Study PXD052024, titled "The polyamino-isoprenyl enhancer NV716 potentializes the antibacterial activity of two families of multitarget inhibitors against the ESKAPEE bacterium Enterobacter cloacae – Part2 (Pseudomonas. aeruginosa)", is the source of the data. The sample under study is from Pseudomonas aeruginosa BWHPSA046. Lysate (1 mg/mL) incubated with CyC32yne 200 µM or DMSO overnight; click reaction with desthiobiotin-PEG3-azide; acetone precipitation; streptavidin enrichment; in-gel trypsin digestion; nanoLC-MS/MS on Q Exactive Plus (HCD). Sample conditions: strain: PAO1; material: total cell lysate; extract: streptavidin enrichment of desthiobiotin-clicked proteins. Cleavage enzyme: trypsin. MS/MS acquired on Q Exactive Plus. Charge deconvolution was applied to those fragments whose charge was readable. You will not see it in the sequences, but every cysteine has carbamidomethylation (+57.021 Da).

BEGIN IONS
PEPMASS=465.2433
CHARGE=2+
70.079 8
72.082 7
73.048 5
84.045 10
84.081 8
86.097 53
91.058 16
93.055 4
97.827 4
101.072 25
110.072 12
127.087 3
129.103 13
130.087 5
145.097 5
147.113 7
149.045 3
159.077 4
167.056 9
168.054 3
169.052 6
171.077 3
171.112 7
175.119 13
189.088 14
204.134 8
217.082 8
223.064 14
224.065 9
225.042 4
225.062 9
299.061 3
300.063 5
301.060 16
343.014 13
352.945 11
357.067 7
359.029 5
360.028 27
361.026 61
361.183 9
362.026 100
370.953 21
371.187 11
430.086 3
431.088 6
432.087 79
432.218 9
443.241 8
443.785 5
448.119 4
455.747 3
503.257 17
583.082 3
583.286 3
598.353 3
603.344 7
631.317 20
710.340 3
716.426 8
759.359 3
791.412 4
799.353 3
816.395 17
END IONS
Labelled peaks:
175.119  y1
361.183  y3
432.218  y4
503.257  y5
631.317  y6
816.395  y8
171.112  b2
371.187  y7-H2O^2
84.045  imm(E-H2O)
86.097  imm(L/I)
101.072  imm(Q)
Potential peptides:
1. LGQQAAGER 0.99
Modified residues: none
Share of listed intensity explained: 24%
Bonds covered: 7 of 8
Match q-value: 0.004
Observed mass: 928.472 Da
Residues whose order the peaks leave open: G7-E8